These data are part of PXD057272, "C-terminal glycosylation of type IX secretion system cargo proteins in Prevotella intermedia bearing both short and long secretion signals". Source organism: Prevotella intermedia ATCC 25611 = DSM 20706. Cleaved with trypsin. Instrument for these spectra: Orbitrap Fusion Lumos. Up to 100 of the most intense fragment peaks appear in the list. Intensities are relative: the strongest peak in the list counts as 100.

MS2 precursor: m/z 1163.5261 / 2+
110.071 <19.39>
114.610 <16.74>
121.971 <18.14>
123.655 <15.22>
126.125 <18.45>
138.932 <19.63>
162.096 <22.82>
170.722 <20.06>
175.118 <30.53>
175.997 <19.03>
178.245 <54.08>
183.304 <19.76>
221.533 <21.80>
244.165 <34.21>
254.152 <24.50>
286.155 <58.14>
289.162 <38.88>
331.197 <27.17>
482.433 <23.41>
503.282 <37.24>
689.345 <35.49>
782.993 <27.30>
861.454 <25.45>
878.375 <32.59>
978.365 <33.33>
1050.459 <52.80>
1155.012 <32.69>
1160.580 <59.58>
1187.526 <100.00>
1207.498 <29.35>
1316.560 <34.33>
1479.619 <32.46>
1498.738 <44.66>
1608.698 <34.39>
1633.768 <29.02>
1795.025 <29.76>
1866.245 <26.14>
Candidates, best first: {"VWFTGQQYEHATTMNQDNR": "90%"}
Modified residues: none; Monoisotopic mass: 2325.0233 Da; Matched intensity: 36%; Precursor neutral mass: 2325.038 Da
Peak assignments: 110.071 imm H; 175.118 y1; 286.155 b2; 289.162 y2; 878.375 y7; 1050.459 y9; 1155.012 precursor-NH3²⁺; 1187.526 y10; 1316.560 y11; 1479.619 y12
Looks chimeric with: LSTM[+15.9949]NESNC[+57.0215]ITLEQGEATSPK/2 at m/z 1163.53, with 244.165 y2; 331.197 y3; 503.282 y5; 689.345 y7; 1160.580 y11